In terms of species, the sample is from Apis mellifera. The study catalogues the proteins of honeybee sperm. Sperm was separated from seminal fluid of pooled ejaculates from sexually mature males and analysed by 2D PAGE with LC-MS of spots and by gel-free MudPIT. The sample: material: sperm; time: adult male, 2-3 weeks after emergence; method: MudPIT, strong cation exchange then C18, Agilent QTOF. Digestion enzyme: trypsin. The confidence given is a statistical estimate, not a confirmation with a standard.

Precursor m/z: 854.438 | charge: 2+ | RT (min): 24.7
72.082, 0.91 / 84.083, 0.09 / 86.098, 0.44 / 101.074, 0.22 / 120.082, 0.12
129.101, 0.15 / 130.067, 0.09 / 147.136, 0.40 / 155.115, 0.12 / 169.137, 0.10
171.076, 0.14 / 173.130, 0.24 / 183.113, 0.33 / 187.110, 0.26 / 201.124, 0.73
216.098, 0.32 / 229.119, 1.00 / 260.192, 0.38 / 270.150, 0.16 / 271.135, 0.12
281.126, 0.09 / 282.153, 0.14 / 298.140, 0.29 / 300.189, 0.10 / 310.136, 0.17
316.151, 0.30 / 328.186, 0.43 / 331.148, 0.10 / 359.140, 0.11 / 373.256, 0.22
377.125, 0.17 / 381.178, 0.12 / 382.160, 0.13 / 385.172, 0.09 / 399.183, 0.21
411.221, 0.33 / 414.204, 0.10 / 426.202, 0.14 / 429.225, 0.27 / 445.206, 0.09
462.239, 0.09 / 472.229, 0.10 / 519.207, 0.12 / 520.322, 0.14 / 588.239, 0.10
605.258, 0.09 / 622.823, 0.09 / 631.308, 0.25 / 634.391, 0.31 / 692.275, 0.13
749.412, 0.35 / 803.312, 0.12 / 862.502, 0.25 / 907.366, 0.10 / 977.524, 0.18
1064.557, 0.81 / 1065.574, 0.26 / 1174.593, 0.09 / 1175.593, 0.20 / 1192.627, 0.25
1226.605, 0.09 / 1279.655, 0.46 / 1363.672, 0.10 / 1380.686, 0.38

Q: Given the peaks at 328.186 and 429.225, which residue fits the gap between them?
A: gap=101.039; residue=threonine (T); residue mass=101.048

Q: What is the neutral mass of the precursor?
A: 1706.861 Da, calculated as (m/z − 1.00728) × 2.

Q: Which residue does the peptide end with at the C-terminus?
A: Lysine (K)

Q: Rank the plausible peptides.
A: LDVTSQSDIDNFLLK
Estimated confidence: confident, 99%

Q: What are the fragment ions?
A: 229.119 = b2 | 72.082 = imm. V | 1064.557 = y9 | 201.124 = a2 | 1279.655 = y11 | 86.098 = imm. L/I | 328.186 = b3 | 1380.686 = y12 | 260.192 = y2 | 749.412 = y6 | 411.221 = b4-H2O | 216.098 = SQ internal | 634.391 = y5 | 316.151 = DVT internal | 298.140 = DVT-H2O internal | 429.225 = b4 | 1065.574 = y9 13C | 862.502 = y7 | 631.308 = y11-H2O^2+ | 1192.627 = y10 | 1175.593 = y10-NH3 | 977.524 = y8 | 129.101 = y1-H2O | 120.082 = imm. F | 300.189 = a3 | 1363.672 = y12-NH3 | 1174.593 = y10-H2O | 84.083 = imm. K-NH3

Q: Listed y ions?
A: y2, y5, y6, y7, y8, y9, y10, y11 and y12.

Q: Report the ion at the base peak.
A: Peak m/z 229.119 -> b2: the first 2 residues (LD), charge 1+.

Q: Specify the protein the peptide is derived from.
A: Enolase (LOC552678, A0A7M7SRI2), residues 83 to 97.

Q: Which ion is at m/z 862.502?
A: The ion y7 gives the peak at m/z 862.502; it corresponds to the last 7 residues (IDNFLLK), charge 1+.